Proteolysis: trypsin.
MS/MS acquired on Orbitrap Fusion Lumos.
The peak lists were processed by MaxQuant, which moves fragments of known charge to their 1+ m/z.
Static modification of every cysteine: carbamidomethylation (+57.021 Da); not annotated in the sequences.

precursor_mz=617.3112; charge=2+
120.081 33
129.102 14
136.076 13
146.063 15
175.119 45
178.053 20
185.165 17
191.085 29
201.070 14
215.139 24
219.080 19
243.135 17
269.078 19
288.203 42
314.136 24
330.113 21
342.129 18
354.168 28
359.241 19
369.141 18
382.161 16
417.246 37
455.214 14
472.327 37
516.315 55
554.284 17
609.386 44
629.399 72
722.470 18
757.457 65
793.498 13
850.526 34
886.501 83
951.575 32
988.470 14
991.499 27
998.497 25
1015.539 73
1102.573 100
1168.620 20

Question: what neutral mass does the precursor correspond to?
1232.608 Da; that is (m/z − 1.00728) times 2.

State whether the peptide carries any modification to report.
No reportable modification.

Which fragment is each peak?
y9 = 1102.573, y7 = 886.501, y8 = 1015.539, y5 = 629.399, y6 = 757.457, y4 = 516.315, y1 = 175.119, y2 = 288.203, y3 = 417.246, a2 = 191.085, int. EL-CO = 215.139, b3-H2O = 330.113, b2 = 219.080, int. EL = 243.135, b2-H2O = 201.070

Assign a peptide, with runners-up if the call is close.
MSEEQLVELR, 99%

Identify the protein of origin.
Spermatogenesis-associated serine-rich protein 2 (Spats2, Q8K1N4), residues 323 to 332.

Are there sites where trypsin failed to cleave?
None present.

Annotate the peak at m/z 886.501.
The identity of the m/z 886.501 peak is y7: the last 7 residues (EQLVELR), charge 1+.

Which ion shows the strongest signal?
m/z 1102.573 corresponds to y9, i.e. the last 9 residues (SEEQLVELR), charge 1+.